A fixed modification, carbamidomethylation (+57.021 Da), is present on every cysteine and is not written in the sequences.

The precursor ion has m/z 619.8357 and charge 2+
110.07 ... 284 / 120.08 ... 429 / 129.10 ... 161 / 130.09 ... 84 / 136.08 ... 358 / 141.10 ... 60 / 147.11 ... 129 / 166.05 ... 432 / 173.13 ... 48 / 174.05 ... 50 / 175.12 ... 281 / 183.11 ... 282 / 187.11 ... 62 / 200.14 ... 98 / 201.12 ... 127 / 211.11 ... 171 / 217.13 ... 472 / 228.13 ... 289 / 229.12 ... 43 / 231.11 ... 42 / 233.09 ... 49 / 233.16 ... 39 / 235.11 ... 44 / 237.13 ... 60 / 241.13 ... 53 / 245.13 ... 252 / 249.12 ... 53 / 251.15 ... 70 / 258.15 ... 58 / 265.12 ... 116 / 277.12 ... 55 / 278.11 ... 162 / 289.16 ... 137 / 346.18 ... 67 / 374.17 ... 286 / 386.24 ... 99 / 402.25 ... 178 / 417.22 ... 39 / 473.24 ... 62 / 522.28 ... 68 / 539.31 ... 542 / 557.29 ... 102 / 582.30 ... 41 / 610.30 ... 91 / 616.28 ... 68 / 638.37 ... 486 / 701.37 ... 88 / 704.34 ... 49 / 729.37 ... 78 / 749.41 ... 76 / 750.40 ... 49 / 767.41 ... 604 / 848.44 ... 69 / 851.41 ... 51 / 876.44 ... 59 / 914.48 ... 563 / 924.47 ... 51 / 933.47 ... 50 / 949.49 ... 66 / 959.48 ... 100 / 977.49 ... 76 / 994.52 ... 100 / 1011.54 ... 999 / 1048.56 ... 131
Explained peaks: immonium H at 110.07 | immonium F at 120.08 | y1 at 175.12 | a2 at 200.14 | internal-EV-CO at 201.12 | b2-NH3 at 211.11 | internal-PF-CO at 217.13 | b2 at 228.13 | internal-EV at 229.12 | internal-VH at 237.13 | internal-PF at 245.13 | internal-FE-CO at 249.12 | internal-HI at 251.15 | internal-FE at 277.12 | y2 at 289.16 | internal-PFE at 374.17 | y3 at 402.25 | internal-PFEV at 473.24 | y4-NH3 at 522.28 | y4 at 539.31 | internal-PFEVH at 610.30 | y5 at 638.37 | y6-H2O at 749.41 | y6 at 767.41 | y7 at 914.48 | y8-NH3 at 994.52 | y8 at 1011.54
Hits:
- LNPFEVHINR (very strong)
Molecular formula: C56H87N17O15
Monoisotopic mass: 1237.6568 Da
Precursor mass error: +0.1 ppm
Intensity explained: 66%
Backbone bonds with an ion: 8 of 9
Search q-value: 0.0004
Measured neutral mass: 1237.657 Da

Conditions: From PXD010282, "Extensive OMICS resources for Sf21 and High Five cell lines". The study's record names Spodoptera frugiperda and Trichoplusia ni. Recorded for this sample: strain: Sf21; material: cells; extract: tryptic peptides, high pH reversed-phase prefractionated; method: MaxQuant Andromeda peak list, HCD FTMS. The proteins were cleaved with trypsin. Note that fragments of known charge are reported as if singly charged.